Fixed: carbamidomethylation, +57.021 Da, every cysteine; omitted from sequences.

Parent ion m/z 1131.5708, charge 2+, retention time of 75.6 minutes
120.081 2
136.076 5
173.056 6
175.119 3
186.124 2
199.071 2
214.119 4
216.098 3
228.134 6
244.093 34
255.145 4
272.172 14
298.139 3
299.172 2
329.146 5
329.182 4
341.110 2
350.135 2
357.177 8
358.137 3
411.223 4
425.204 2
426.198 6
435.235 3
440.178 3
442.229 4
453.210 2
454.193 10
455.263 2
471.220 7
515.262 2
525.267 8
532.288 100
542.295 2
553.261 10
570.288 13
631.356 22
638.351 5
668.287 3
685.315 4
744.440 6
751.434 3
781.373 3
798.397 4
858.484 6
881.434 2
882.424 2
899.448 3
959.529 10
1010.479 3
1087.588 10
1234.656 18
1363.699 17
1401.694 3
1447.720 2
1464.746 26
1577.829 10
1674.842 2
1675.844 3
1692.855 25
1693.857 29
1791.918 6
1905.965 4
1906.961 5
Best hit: DGALNVDLTEFQTNLVPYPR (confidence 0.80) or DGAINVDITEFQTNLVPYPR (confidence 0.15)
Measured neutral mass: 2261.127 Da
Labelled peaks, assuming the first:
m/z 175.12: y1
m/z 272.17: y2
m/z 435.24: y3
m/z 532.29: y4
m/z 631.36: y5
m/z 744.44: y6
m/z 858.48: y7
m/z 959.53: y8
m/z 1087.59: y9
m/z 1234.66: y10
m/z 1363.70: y11
m/z 1464.75: y12
m/z 1577.83: y13
m/z 1692.86: y14
m/z 1791.92: y15
m/z 1905.97: y16
m/z 173.06: b2
m/z 244.09: b3
m/z 357.18: b4
m/z 471.22: b5
m/z 570.29: b6
m/z 685.32: b7
m/z 798.40: b8
m/z 899.45: b9
m/z 255.15: y2-NH3
m/z 515.26: y4-NH3
m/z 1447.72: y12-NH3
m/z 1674.84: y14-H2O
m/z 1675.84: y14-NH3
m/z 453.21: b5-H2O
m/z 454.19: b5-NH3
m/z 553.26: b6-NH3
m/z 668.29: b7-NH3
m/z 781.37: b8-NH3
m/z 881.43: b9-H2O
m/z 882.42: b9-NH3
m/z 1010.48: b10-H2O
m/z 216.10: a3
m/z 329.18: a4
m/z 542.30: a6
m/z 186.12: int NV-CO
m/z 214.12: int NV
m/z 228.13: int LN
m/z 299.17: int ALN
m/z 329.15: int NVD
m/z 442.23: int LNVD
m/z 120.08: imm(F)
m/z 136.08: imm(Y)
m/z 1693.86: y14 isotope
m/z 1906.96: y16 isotope

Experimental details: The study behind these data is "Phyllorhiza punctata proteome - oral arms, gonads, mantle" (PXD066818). Conditions of this sample: organism: Phyllorhiza punctata; material: oral arms; setting: aquarium-maintained adults. Digestion: trypsin. Measurements were performed with Q Exactive HF as the instrument.